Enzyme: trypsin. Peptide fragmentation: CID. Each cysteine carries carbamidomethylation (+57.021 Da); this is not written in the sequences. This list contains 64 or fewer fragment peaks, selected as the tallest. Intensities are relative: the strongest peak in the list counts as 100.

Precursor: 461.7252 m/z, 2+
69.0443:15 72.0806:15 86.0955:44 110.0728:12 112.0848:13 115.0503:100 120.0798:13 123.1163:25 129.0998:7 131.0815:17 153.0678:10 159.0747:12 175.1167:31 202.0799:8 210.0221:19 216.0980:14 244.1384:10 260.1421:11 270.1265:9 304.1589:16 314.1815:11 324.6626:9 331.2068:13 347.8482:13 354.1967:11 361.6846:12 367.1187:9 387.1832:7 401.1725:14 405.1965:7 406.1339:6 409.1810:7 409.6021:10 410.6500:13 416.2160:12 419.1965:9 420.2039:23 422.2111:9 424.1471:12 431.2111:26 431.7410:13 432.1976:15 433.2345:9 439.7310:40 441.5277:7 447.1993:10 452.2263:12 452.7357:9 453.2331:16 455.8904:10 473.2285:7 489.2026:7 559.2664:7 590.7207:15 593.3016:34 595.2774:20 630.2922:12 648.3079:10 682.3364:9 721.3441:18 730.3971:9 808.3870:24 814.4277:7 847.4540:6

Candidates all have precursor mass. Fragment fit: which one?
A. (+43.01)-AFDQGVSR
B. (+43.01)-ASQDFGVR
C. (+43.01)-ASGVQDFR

Final answer: B, (+43.01)-ASQDFGVR.

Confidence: very likely, 85%
Ions assigned: 72.0806: imm V | 112.0848: imm R-NH3 | 115.0503: b1 | 120.0798: imm F | 175.1167: y1 | 202.0799: b2 | 314.1815: y3-NH3 | 331.2068: y3 | 593.3016: y5 | 721.3441: y6 | 808.3870: y7